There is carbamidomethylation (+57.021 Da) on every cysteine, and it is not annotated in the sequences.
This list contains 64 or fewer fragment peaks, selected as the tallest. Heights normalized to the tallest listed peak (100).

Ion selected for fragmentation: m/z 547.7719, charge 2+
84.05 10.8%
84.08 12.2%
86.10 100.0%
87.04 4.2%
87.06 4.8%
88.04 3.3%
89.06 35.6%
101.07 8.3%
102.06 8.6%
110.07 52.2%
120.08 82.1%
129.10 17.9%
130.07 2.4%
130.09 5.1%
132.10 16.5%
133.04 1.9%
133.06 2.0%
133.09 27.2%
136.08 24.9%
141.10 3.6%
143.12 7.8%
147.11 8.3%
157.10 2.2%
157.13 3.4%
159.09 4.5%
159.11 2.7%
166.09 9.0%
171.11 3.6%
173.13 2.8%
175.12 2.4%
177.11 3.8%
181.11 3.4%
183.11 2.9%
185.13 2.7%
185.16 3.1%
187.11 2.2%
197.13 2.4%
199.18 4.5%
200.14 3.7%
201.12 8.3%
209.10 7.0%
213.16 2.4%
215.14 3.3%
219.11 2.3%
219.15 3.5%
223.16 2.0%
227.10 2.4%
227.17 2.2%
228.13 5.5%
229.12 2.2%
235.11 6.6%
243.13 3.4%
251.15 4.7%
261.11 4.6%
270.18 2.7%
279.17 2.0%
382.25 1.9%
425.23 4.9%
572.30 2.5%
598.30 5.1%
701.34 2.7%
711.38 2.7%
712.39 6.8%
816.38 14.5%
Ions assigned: 132.10 y1 | 279.17 y2 | 572.30 b6 | 701.34 b7 | 816.38 b8 | 84.05 immonium E-H2O | 84.08 immonium K-NH3 | 86.10 immonium L/I | 88.04 immonium D | 102.06 immonium E | 120.08 immonium F
Call: KGADSLEDFL, 50%
Observed mass: 1093.529 Da

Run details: The biological source of the sample is Mus musculus. Experimental condition: strain: NOD; material: pancreatic islets. Proteolysis was carried out with trypsin. The instrument in this experiment was timsTOF. Note that fragments of known charge are reported as if singly charged.